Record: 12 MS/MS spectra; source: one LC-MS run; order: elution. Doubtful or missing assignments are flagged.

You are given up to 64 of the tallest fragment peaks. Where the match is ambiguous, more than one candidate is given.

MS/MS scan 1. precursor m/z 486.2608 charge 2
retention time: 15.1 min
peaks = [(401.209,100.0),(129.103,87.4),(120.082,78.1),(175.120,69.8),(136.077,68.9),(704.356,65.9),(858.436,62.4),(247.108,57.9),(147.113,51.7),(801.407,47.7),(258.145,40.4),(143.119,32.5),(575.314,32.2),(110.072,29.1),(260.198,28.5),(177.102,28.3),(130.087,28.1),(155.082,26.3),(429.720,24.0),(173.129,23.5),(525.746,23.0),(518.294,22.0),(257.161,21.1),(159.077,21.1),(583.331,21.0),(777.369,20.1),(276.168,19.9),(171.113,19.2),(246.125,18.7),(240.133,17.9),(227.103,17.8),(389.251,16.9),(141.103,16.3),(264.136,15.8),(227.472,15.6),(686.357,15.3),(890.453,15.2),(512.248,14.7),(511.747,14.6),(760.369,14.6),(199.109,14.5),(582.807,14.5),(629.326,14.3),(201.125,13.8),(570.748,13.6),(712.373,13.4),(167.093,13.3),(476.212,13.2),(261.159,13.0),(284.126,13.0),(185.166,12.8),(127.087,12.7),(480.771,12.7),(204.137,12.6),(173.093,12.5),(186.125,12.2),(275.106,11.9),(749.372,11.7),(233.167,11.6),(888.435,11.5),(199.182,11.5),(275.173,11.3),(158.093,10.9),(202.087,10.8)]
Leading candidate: LGPE[Carbamidomethyl]EITR [0.40]; LGPEE[Carbamidomethyl]ITR [0.35]; anything else [0.25]
The fragments leave the site open.
Marked peaks for the first candidate: 401.209 -> y6(2+), 175.120 -> y1, 704.356 -> y5, 858.436 -> y7, 801.407 -> y6, 143.119 -> a2, 429.720 -> y7(2+), 518.294 -> y4, 276.168 -> y2, 171.113 -> b2, 389.251 -> y3, 158.093 -> y1-NH3

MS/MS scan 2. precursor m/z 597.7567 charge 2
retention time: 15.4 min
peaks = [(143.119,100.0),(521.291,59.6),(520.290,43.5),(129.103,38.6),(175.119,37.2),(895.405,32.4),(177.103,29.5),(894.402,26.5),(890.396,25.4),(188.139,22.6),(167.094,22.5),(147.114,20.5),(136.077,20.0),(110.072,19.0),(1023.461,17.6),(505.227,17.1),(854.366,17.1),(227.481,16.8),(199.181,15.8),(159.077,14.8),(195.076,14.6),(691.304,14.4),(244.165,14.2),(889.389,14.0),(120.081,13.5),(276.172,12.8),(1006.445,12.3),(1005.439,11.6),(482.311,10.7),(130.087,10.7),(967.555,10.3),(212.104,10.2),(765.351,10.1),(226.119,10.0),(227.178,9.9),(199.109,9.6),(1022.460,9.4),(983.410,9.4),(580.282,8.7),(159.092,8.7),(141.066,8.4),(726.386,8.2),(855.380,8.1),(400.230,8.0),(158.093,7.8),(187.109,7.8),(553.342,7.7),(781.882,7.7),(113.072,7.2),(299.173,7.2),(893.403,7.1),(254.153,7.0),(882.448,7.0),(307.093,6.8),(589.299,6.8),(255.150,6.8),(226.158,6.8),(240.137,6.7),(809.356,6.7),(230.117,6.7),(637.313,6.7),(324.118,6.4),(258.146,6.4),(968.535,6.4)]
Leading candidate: NPEYWDAD[Carbamidomethyl]K [0.20]; NPEYWD[Carbamidomethyl]ADK [0.20]; anything else [0.60]
The fragments leave the site open.
Marked peaks for the first candidate: 129.103 -> y1-H2O, 147.114 -> y1, 136.077 -> imm Y, 505.227 -> y4, 854.366 -> y6, 195.076 -> b2-NH3, 691.304 -> y5, 130.087 -> y1-NH3, 212.104 -> b2, 983.410 -> y7, 159.092 -> imm W, 324.118 -> b3-NH3

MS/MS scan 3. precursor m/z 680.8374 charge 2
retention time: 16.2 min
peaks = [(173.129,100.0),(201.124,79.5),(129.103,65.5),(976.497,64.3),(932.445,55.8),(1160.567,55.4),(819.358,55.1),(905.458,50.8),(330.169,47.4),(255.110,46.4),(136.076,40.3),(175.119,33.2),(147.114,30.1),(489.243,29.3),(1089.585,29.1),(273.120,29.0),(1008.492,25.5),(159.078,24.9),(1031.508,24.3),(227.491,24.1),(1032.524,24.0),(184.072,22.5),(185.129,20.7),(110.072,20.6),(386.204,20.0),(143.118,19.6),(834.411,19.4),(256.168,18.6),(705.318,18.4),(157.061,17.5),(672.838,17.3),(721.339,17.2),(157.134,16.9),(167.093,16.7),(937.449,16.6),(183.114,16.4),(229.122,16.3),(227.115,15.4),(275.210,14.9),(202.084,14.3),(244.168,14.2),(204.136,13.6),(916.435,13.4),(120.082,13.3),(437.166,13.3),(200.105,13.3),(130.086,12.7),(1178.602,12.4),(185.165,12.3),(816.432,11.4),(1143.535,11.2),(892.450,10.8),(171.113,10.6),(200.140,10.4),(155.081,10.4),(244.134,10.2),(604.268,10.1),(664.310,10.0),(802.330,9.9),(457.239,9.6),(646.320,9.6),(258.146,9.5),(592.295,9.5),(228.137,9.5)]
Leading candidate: TVEVLNTDAE[Carbamidomethyl]GR [0.70]; anything else [0.30]
Marked peaks: 173.129 -> a2, 201.124 -> b2, 932.445 -> y8, 1160.567 -> y10, 819.358 -> y7, 330.169 -> b3, 175.119 -> y1, 489.243 -> y4, 1031.508 -> y9, 705.318 -> y6, 183.114 -> b2-H2O, 1143.535 -> y10-NH3, 604.268 -> y5, 802.330 -> y7-NH3

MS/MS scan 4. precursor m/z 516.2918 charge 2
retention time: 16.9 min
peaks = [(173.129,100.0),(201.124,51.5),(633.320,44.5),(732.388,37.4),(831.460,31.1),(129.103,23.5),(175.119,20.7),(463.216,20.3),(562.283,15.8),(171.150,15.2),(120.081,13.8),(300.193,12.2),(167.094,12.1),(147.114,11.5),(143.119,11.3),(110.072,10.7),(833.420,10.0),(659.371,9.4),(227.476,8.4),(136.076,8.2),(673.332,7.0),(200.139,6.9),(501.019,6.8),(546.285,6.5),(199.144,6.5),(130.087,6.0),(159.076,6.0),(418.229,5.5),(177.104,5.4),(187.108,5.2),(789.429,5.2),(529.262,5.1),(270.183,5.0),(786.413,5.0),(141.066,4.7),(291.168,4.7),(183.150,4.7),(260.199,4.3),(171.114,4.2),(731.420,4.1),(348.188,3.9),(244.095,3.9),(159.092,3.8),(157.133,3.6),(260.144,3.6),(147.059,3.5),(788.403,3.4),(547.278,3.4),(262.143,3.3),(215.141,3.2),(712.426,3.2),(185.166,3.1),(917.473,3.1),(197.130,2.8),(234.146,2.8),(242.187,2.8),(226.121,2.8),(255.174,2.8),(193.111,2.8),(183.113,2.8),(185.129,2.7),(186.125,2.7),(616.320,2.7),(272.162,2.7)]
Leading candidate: SIVVAVD[Carbamidomethyl]GSK [0.75]; anything else [0.25]
Marked peaks: 173.129 -> a2, 201.124 -> b2, 633.320 -> y6, 732.388 -> y7, 831.460 -> y8, 129.103 -> y1-H2O, 463.216 -> y4, 562.283 -> y5, 171.150 -> int VV-CO, 300.193 -> b3, 147.114 -> y1, 143.119 -> int VA-CO, 199.144 -> int VV, 130.087 -> y1-NH3, 270.183 -> int VVA, 291.168 -> y3, 171.114 -> int VA, 234.146 -> y2, 183.113 -> b2-H2O

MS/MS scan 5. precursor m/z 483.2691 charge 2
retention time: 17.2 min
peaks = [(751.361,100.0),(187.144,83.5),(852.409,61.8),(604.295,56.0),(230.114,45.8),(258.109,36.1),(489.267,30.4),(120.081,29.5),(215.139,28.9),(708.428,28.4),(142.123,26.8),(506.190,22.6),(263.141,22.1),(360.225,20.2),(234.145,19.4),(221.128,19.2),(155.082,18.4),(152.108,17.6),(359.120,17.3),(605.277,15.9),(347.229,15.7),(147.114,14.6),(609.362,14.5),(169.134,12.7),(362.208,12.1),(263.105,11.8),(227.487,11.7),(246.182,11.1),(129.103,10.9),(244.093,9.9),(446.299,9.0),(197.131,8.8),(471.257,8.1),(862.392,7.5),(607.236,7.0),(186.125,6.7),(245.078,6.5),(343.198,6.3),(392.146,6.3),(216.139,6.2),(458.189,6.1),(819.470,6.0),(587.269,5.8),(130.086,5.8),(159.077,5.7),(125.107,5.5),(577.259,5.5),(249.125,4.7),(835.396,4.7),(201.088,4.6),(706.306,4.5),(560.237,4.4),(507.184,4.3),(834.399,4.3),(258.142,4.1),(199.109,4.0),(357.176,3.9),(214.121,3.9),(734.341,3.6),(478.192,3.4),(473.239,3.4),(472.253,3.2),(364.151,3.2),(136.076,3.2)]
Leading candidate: [Carbamidomethyl]-AEVYVLSK [0.55]; AE[Carbamidomethyl]VYVLSK [0.15]; anything else [0.30]
The fragments leave the site open.
Marked peaks for the first candidate: 230.114 -> a2, 258.109 -> b2, 215.139 -> y4-NH3(2+), 708.428 -> y6, 234.145 -> y2, 347.229 -> y3, 147.114 -> y1, 609.362 -> y5, 362.208 -> int VYV, 129.103 -> y1-H2O, 446.299 -> y4, 819.470 -> y7-H2O, 130.086 -> y1-NH3, 357.176 -> b3, 136.076 -> imm Y

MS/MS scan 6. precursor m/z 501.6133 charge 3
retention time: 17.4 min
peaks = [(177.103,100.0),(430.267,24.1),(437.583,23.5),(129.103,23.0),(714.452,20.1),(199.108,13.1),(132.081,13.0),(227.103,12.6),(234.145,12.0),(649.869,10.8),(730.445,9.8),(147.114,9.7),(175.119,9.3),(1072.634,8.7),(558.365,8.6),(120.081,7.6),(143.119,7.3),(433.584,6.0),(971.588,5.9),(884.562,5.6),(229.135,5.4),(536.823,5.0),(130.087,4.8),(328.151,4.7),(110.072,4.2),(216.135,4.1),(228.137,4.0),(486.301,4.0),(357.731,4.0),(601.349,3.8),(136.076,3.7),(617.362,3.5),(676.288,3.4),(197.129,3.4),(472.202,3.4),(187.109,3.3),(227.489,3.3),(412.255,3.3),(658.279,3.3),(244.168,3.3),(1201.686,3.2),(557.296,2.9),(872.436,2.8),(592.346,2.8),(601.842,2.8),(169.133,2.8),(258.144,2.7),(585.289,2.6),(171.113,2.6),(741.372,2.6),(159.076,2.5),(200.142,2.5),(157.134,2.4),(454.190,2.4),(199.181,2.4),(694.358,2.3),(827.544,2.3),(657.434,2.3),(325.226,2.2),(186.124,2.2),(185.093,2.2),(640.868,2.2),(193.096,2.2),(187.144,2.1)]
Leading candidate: [Carbamidomethyl]-FPETSGIGVKPVSK [0.85]; anything else [0.15]
Marked peaks: 177.103 -> a1, 430.267 -> y4, 129.103 -> y1-H2O, 714.452 -> y7, 199.108 -> int PE-CO, 227.103 -> int PE, 234.145 -> y2, 649.869 -> y13(2+), 147.114 -> y1, 1072.634 -> y11, 558.365 -> y5, 120.081 -> imm F, 143.119 -> int GI-CO, 433.584 -> y13(3+), 971.588 -> y10, 884.562 -> y9, 536.823 -> y11(2+), 130.087 -> y1-NH3, 328.151 -> int PET, 216.135 -> y2-H2O, 228.137 -> int GIG, 486.301 -> y10(2+), 357.731 -> y7(2+), 601.349 -> y12(2+), 676.288 -> b6, 197.129 -> int PV, 187.109 -> int VS, 412.255 -> y4-H2O, 658.279 -> b6-H2O, 1201.686 -> y12, 592.346 -> y12-H2O(2+), 169.133 -> int PV-CO, 258.144 -> int SGI, 585.289 -> int PETSGI, 171.113 -> int GI, 827.544 -> y8, 657.434 -> y6, 325.226 -> int VKP, 640.868 -> y13-H2O(2+)

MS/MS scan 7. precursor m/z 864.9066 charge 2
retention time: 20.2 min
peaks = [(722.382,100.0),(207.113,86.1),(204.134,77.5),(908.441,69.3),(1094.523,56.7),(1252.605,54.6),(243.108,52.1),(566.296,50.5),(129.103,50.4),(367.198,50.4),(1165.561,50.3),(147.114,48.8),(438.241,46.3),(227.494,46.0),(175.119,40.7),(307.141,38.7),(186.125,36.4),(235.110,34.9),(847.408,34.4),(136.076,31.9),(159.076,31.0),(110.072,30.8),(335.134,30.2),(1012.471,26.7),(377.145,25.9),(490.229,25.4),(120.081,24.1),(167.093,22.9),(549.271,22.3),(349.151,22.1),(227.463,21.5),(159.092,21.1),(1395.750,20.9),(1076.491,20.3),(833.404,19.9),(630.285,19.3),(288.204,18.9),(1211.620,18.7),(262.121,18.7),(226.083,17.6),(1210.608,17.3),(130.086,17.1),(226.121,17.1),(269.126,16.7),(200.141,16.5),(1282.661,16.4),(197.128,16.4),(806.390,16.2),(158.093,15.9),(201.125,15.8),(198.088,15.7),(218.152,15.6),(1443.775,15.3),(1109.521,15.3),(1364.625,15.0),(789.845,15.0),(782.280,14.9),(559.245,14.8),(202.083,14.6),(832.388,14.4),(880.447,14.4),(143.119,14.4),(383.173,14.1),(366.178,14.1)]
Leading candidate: SFNQSAWE[Carbamidomethyl]GVQAYGK [0.75]; anything else [0.25]
Marked peaks: 722.382 -> y7, 207.113 -> a2, 204.134 -> y2, 908.441 -> y8, 1094.523 -> y9, 1252.605 -> y11, 243.108 -> int NQ, 566.296 -> y5, 129.103 -> y1-H2O, 367.198 -> y3, 1165.561 -> y10, 147.114 -> y1, 438.241 -> y4, 186.125 -> y2-H2O, 235.110 -> b2, 136.076 -> imm Y, 159.076 -> int SA, 120.081 -> imm F, 549.271 -> y5-NH3, 349.151 -> b3, 159.092 -> imm W, 262.121 -> int FN, 130.086 -> y1-NH3

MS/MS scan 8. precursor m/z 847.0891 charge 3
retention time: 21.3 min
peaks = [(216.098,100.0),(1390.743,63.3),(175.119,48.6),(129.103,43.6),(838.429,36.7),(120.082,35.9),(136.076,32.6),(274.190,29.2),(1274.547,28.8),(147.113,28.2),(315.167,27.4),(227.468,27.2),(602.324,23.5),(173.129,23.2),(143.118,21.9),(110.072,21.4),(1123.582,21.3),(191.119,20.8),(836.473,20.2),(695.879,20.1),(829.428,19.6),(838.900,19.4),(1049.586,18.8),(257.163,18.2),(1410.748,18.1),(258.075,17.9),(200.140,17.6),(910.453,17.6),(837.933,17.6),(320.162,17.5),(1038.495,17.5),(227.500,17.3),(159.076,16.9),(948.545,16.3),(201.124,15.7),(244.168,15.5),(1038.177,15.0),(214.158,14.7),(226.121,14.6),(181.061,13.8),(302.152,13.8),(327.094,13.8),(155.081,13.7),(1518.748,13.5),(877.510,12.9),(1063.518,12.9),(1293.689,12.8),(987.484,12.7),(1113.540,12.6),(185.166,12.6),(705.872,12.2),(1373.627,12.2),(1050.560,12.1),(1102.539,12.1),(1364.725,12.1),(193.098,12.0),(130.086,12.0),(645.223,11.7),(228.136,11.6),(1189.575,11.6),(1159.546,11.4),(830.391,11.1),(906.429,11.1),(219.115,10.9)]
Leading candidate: SQVFSTAADNQPAVDIH[Carbamidomethyl]VLQGER [0.20]; SQVFSTAADNQPAVD[Carbamidomethyl]IHVLQGER [0.20]; anything else [0.60]
The fragments leave the site open.
Marked peaks for the first candidate: 216.098 -> b2, 1390.743 -> y12, 175.119 -> y1, 120.082 -> imm F, 315.167 -> b3, 602.324 -> y5, 110.072 -> imm H, 1123.582 -> y9, 695.879 -> y12(2+), 1293.689 -> y11, 987.484 -> y18-NH3(2+)

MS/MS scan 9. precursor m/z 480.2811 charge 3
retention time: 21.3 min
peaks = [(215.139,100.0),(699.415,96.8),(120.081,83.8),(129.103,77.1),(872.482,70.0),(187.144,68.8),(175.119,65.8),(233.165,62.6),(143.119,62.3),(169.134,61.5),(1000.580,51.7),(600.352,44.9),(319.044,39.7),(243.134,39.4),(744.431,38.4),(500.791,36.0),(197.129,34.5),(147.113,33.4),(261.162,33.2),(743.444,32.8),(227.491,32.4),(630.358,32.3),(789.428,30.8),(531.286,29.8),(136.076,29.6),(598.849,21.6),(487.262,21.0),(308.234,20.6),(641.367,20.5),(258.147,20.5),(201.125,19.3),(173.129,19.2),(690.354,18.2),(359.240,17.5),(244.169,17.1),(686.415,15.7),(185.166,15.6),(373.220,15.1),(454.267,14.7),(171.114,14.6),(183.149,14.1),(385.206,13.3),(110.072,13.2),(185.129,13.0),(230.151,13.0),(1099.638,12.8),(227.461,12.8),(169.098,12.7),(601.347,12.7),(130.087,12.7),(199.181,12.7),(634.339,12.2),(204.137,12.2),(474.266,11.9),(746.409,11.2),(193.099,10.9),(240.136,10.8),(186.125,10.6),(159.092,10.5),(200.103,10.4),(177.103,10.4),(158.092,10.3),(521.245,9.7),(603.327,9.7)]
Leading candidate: IEPVKEIVD[Carbamidomethyl]IAR [0.75]; anything else [0.25]
Marked peaks: 215.139 -> a2, 872.482 -> y7, 175.119 -> y1, 1000.580 -> y8, 243.134 -> b2, 500.791 -> y8(2+), 743.444 -> y6, 630.358 -> y5, 531.286 -> y4, 598.849 -> y10(2+), 359.240 -> y3, 454.267 -> int EPVK, 385.206 -> int IVD[Carbamidomethyl], 1099.638 -> y9, 158.092 -> y1-NH3

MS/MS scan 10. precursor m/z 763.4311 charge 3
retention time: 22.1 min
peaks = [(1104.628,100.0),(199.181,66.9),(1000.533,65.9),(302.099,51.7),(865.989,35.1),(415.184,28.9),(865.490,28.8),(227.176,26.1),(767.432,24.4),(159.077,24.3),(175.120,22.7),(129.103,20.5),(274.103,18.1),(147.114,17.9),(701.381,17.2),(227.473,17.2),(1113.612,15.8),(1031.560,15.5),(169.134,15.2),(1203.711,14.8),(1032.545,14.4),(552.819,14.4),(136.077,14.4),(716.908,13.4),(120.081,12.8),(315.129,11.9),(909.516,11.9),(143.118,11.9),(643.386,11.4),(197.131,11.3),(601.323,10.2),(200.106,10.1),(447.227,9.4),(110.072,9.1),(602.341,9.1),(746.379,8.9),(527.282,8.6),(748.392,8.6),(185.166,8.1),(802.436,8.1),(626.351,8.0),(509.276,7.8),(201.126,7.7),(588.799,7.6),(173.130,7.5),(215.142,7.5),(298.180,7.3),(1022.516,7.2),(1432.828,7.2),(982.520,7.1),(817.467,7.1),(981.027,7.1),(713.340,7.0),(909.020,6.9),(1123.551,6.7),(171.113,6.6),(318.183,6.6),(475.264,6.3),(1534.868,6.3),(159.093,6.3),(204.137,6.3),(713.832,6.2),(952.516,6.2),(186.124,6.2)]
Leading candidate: ILTGSSPVTTQVPH[Carbamidomethyl]AVGVALAGR [0.65]; anything else [0.35]
Marked peaks: 1104.628 -> y11, 199.181 -> a2, 865.989 -> y17(2+) M+1, 865.490 -> y17(2+), 227.176 -> b2, 767.432 -> y15(2+), 175.120 -> y1, 1031.560 -> y21(2+), 1203.711 -> y12, 552.819 -> y11(2+), 716.908 -> y14(2+), 909.516 -> y18(2+) M+1, 643.386 -> y7, 110.072 -> imm H, 527.282 -> int PVTTQ, 626.351 -> int PVTTQV, 298.180 -> int PVT, 1432.828 -> y14, 981.027 -> y20(2+), 909.020 -> y18(2+), 952.516 -> y19(2+)

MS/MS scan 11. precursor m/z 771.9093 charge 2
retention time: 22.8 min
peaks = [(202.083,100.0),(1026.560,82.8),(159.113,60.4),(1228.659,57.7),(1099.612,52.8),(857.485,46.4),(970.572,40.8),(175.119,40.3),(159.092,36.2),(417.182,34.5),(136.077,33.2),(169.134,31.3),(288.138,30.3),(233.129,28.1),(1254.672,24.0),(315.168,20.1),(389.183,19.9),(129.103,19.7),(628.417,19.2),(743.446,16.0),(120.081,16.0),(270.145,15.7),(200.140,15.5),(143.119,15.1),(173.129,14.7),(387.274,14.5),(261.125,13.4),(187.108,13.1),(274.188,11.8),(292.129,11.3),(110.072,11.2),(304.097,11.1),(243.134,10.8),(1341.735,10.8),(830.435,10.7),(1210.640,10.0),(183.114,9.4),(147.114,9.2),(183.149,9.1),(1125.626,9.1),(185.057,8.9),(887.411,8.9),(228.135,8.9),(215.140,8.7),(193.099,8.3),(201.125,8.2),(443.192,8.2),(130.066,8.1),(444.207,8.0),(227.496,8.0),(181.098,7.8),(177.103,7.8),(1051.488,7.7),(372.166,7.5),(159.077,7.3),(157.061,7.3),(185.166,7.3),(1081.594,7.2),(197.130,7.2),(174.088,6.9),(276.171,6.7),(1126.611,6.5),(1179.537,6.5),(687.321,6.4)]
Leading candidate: SNIEELNDQLLVR [0.99]
Marked peaks: 202.083 -> b2, 1228.659 -> y10, 1099.612 -> y9, 857.485 -> y7, 970.572 -> y8, 175.119 -> y1, 315.168 -> b3, 628.417 -> y5, 743.446 -> y6, 387.274 -> y3, 274.188 -> y2, 1341.735 -> y11, 1210.640 -> y10-H2O, 185.057 -> b2-NH3, 444.207 -> b4, 1081.594 -> y9-H2O, 174.088 -> a2

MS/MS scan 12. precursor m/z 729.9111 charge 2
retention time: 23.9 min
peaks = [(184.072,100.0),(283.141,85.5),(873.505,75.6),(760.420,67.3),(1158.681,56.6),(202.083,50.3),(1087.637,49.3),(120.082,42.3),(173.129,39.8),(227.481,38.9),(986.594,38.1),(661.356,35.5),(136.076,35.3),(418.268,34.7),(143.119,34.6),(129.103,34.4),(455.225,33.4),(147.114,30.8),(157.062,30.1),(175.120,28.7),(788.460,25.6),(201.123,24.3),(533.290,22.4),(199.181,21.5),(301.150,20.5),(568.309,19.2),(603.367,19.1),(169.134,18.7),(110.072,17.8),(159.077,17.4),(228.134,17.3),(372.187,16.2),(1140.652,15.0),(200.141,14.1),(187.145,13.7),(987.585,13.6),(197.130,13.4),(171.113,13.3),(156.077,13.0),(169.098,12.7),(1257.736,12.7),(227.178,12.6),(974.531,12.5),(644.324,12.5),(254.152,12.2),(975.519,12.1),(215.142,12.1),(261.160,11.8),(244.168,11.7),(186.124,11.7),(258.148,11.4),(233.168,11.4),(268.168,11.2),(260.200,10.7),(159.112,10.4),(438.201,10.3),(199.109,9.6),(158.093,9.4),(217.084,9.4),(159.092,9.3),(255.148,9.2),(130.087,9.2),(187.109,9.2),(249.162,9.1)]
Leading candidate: [Carbamidomethyl]-GSVATLLVQDGTLK [0.65]; anything else [0.35]
Marked peaks: 184.072 -> b2-H2O, 283.141 -> b3-H2O, 873.505 -> y8, 760.420 -> y7, 1158.681 -> y11, 202.083 -> b2, 1087.637 -> y10, 986.594 -> y9, 661.356 -> y6, 418.268 -> y4, 143.119 -> int VA-CO, 129.103 -> y1-H2O, 455.225 -> b5-H2O, 147.114 -> y1, 533.290 -> y5, 199.181 -> int LL-CO, 301.150 -> b3, 568.309 -> b6-H2O, 159.077 -> int GT, 228.134 -> int VQ, 372.187 -> b4, 1140.652 -> y11-H2O, 200.141 -> int VQ-CO, 171.113 -> int VA, 169.098 -> int SV-H2O, 1257.736 -> y12, 227.178 -> int LL, 644.324 -> y6-NH3, 258.148 -> int SVA, 260.200 -> y2, 159.112 -> int SV-CO, 130.087 -> y1-NH3, 187.109 -> int SV

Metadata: The proteins had been digested by trypsin. Recorded with HCD fragmentation (instrument: Q Exactive HF).